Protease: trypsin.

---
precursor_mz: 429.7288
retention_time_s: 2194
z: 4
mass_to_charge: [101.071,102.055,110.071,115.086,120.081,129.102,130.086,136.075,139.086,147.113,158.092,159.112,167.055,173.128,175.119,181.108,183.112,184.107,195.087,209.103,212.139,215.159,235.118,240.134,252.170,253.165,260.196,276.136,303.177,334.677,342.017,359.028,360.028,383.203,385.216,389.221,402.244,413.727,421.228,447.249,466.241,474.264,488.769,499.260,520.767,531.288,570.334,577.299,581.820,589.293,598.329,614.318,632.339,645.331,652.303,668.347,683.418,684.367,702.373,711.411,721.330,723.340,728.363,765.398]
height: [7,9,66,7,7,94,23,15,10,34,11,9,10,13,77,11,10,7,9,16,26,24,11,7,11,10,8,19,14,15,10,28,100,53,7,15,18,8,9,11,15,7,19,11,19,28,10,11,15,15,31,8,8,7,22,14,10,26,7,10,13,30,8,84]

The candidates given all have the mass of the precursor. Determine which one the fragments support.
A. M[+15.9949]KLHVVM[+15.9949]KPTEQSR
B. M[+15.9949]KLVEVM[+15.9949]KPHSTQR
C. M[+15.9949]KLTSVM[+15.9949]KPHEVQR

Candidate C. Matches among the b and y ions: 3 for A, 4 for B and 13 for C.

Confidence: 99%
Labelled peaks:
y1: 175.119
y2: 303.177
y3: 402.244
y4: 531.288
y5: 668.347
y5++: 334.677
y6: 765.398
y6++: 383.203
y7++: 447.249
y8++: 520.767
b2: 276.136
b3: 389.221
b5: 577.299
y1-NH3: 158.092
y3-NH3: 385.216
y8-CH4SO++: 488.769
b2-CH4SO: 212.139
precursor-CH4SO++++: 413.727
immonium Q: 101.071
immonium E: 102.055
immonium H: 110.071